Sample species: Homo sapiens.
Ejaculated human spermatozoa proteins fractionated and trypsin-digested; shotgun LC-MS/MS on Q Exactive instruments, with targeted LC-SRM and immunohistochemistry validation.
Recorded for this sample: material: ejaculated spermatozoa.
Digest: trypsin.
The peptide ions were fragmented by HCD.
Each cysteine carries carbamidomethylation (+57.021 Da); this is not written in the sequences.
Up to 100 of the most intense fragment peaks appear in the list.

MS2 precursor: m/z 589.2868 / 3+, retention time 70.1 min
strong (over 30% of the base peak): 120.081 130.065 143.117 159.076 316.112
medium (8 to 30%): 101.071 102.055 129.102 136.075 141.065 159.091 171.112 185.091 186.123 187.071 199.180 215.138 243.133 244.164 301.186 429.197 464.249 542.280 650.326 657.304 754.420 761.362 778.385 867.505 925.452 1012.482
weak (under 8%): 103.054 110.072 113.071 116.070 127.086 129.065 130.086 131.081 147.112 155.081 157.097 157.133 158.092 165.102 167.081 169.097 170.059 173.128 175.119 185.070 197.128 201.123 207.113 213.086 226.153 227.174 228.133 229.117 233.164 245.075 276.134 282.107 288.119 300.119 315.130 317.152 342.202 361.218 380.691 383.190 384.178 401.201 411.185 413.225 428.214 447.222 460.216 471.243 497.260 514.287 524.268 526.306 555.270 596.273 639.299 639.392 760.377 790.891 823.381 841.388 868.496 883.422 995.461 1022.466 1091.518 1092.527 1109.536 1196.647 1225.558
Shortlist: {"N(+0.98)AELIDPSFQWYGPK": "confident, 99%"}
Mods: deamidation on N1; Calculated mass: 1764.8359 Da; Precursor mass error: +1.5 ppm; Explained intensity: 70%; Backbone bonds with an ion: 13 of 14; Source protein: Zona pellucida-binding protein 1 (ZPBP, Q9BS86); Position in protein: 92-106; Stretches of unproven order: N1-A2
Peak identities:
  101.071 immonium Q
  102.055 immonium E
  120.081 immonium F
  127.086 int GP-CO
  129.102 y1-H2O
  130.086 y1-NH3
  136.075 immonium Y
  147.112 y1
  155.081 int GP
  157.097 int PS-CO
  159.076 a2
  159.091 immonium W
  167.081 int PS-H2O
  185.091 int PS
  187.071 b2
  199.180 int LI-CO
  201.123 int ID-CO
  213.086 int DP
  215.138 int EL-CO
  226.153 y2-H2O
  227.174 int LI
  229.117 int ID
  243.133 int EL
  244.164 y2
  276.134 int FQ
  282.107 int DPS-H2O
  288.119 a3
  300.119 int DPS
  301.186 y3
  316.112 b3
  317.152 y5-NH3^2
  342.202 int LID
  401.201 a4
  411.185 b4-H2O
  429.197 b4
  447.222 y4-NH3
  460.216 int PSFQ
  464.249 y4
  471.243 int ELID
  514.287 a5
  524.268 b5-H2O
  542.280 b5
  555.270 y9^2
  639.299 b6-H2O
  650.326 y5
  657.304 b6
  761.362 y6-NH3
  778.385 y6
  823.381 b8-H2O
  841.388 b8
  883.422 p^2
  925.452 y7
  995.461 y8-NH3
  1012.482 y8
  1091.518 y9-H2O
  1109.536 y9